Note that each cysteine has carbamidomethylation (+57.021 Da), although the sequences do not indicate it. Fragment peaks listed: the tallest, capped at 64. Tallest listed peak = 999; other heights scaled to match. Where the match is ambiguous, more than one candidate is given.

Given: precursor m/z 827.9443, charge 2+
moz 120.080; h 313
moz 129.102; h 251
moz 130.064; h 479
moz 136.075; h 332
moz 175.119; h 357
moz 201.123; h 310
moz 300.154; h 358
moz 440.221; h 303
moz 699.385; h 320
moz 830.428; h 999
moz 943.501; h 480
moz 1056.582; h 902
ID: DAIEAVLLMIENPAR
Certainty: 90%
Not ruled out: none
Modifications: none
Formula: C72H123N19O23S
Calculated mass: 1653.8760 Da
Backbone bonds with an ion: 6 of 14
Measured neutral mass: 1653.874 Da
Residues whose order the peaks leave open: D1-I3, E4-V6, I10-A14
Peaks accounted for: 175.119 = y1, 300.154 = b3, 440.221 = y4-NH3, 699.385 = y6, 830.428 = y7, 943.501 = y8, 1056.582 = y9

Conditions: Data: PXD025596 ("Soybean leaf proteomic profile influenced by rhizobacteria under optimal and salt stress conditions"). The analysed material came from Glycine max. Soybean seeds were inoculated with the rhizobacteria Rhizobium sp. SL42, Hydrogenophaga sp. SL48, or both, with or without Bradyrhizobium japonicum, and grown under optimal or 150 mM NaCl conditions. Leaf proteomes were compared between inoculated and control plants to study growth promotion and salt stress responses. Experimental condition: material: leaf; setting: growth chamber, vermiculite; time: 28 days after planting. The proteins were cleaved with trypsin. The instrument used was Q Exactive HF.